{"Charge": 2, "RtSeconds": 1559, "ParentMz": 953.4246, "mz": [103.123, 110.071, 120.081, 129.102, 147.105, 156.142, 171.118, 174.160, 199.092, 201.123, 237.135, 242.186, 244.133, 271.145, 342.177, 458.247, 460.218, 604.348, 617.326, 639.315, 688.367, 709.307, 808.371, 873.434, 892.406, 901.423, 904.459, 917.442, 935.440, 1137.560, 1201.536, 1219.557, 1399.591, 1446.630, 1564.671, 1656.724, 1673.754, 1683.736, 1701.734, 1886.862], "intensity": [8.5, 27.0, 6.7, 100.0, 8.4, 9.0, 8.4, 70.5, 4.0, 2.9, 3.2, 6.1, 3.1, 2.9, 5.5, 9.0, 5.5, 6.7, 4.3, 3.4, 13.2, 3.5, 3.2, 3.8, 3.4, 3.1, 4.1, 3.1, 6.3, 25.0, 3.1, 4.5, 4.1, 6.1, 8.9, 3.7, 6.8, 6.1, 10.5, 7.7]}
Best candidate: TPFNPNHTYESEFHVS, probability 90%
Molecular formula: C86H116N22O28
Error: +0.9 ppm
Bonds covered: 6 of 15
Neutral mass: 1904.835 Da
Order not fixed by the main ion series: T1-N4, P5-H7, T8-E10, S11-E12, V15-S16
Fragment ions: {"Imm-H": 110.071, "Imm-F": 120.081, "y3": 342.177, "b4": 460.218, "b12^2+": 709.307, "b7": 808.371, "b8-NH3": 892.406, "b10": 1201.536, "b12-H2O": 1399.591, "y12": 1446.630, "b13": 1564.671, "b14-H2O": 1683.736, "b14": 1701.734}

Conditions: The proteins had been digested by trypsin.